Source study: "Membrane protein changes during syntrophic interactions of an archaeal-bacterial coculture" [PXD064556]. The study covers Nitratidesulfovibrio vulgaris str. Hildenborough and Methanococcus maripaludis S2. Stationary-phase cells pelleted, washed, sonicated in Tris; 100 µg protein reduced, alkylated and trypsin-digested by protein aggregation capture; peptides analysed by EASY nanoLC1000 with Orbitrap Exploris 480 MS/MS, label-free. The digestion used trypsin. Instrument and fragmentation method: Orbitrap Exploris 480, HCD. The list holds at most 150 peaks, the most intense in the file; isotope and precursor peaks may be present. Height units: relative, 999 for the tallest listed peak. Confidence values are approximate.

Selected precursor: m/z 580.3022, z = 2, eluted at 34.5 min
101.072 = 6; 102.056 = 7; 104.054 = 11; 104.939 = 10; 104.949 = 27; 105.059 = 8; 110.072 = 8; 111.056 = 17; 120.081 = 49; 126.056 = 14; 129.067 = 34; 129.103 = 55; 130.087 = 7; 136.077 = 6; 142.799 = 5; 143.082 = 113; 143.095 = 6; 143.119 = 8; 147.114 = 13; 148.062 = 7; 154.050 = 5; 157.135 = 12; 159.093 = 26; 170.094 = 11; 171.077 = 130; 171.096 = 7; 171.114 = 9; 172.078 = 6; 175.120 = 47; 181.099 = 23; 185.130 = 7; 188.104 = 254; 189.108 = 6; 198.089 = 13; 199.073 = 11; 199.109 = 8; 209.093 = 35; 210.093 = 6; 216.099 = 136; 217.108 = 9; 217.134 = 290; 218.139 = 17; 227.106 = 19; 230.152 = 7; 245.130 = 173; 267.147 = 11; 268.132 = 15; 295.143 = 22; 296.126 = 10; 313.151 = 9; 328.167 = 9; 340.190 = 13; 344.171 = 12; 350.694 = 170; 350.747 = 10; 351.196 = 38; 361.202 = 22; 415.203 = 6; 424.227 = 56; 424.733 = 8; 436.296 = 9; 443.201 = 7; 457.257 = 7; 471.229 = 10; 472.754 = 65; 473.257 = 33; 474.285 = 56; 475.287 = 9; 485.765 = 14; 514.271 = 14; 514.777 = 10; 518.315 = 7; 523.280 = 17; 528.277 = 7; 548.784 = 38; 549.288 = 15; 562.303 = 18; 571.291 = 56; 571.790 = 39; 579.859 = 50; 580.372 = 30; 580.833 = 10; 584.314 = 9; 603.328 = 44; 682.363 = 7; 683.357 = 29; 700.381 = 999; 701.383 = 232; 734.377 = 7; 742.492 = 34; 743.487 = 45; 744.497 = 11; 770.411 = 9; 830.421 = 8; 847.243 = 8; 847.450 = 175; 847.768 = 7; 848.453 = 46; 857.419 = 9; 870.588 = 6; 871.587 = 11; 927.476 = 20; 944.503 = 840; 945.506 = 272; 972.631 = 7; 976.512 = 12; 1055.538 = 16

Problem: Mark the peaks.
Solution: 175.120 [y1], 361.202 [y2], 474.285 [y3], 603.328 [y4], 700.381 [y5], 350.694 [y5++], 847.450 [y6], 424.227 [y6++], 944.503 [y7], 472.754 [y7++], 523.280 [y8++], 216.099 [b2], 313.151 [b3], 344.171 [y2-NH3], 457.257 [y3-NH3], 683.357 [y5-NH3], 830.421 [y6-NH3], 927.476 [y7-NH3], 514.271 [y8-H2O++], 198.089 [b2-H2O], 199.073 [b2-NH3], 295.143 [b3-H2O], 296.126 [b3-NH3], 188.104 [a2], 571.291 [parent-H2O++], 171.114 [internal-TP-CO], 181.099 [internal-TP-H2O], 199.109 [internal-TP], 209.093 [internal-PE-H2O], 217.134 [internal-PF-CO], 227.106 [internal-PE], 245.130 [internal-PF], 340.190 [internal-PEI], 471.229 [internal-PFPE], 584.314 [internal-PFPEI], 102.056 [immonium E], 120.081 [immonium F], 159.093 [immonium W], 189.108 [a2 isotope], 218.139 [internal-PF-CO isotope], 351.196 [y5++ isotope], 424.733 [y6++ isotope], 473.257 [y7++ isotope], 475.287 [y3 isotope], 514.777 [y8-H2O++ isotope], 571.790 [parent-H2O++ isotope], 701.383 [y5 isotope], 848.453 [y6 isotope], 945.506 [y7 isotope]

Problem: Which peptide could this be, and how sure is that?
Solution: NTPFPEIWR [secure]

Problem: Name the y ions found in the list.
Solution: y1, y2, y3, y4, y5, y6, y7 and y8.

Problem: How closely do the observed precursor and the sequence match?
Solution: Theory gives m/z 580.2984; the error is then +6.6 ppm.

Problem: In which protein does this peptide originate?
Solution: AdoMet-dependent heme synthase (ahbD, Q72DS4, Nitratidesulfovibrio vulgaris), residues 300 to 308.

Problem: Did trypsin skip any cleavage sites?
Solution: Missed cleavages: none.